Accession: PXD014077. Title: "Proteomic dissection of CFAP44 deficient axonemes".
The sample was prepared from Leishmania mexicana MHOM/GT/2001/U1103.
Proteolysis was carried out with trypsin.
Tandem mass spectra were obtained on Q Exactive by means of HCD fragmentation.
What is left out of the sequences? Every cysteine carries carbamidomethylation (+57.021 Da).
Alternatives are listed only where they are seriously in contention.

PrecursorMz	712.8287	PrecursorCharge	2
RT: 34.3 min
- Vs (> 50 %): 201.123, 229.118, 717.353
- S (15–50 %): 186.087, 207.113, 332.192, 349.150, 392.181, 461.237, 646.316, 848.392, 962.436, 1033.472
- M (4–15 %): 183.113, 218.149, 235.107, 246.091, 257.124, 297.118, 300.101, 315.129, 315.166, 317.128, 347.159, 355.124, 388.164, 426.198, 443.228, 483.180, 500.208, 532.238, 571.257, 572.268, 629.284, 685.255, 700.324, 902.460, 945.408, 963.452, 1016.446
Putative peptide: DLYANMAGQENAK
Probability: 99%
Modifications: none | Elemental formula: C59H93N17O22S | Monoisotopic mass: 1423.6402 Da | Precursor error: +1.9 ppm | Share of listed intensity explained: 87% | Bond coverage: 9 of 12 | Protein match: Mitochondrial phosphate transporter (LMXM_34_4430, E9B6X2)
Ions assigned:
- 186.087: internal-AN
- 201.123: a2
- 207.113: internal-YA-CO
- 218.149: y2
- 229.118: b2
- 235.107: internal-YA
- 246.091: internal-NM
- 257.124: internal-AGQ
- 297.118: internal-GQE-H2O
- 315.129: internal-GQE
- 315.166: y3-NH3
- 317.128: internal-ANM
- 332.192: y3
- 349.150: internal-YAN
- 388.164: internal-ANMA
- 392.181: b3
- 443.228: y4-H2O
- 461.237: y4
- 572.268: y5-NH3
- 629.284: y6-NH3
- 646.316: y6
- 700.324: y7-NH3
- 717.353: y7
- 848.392: y8
- 945.408: y9-NH3
- 962.436: y9
- 1016.446: y10-NH3
- 1033.472: y10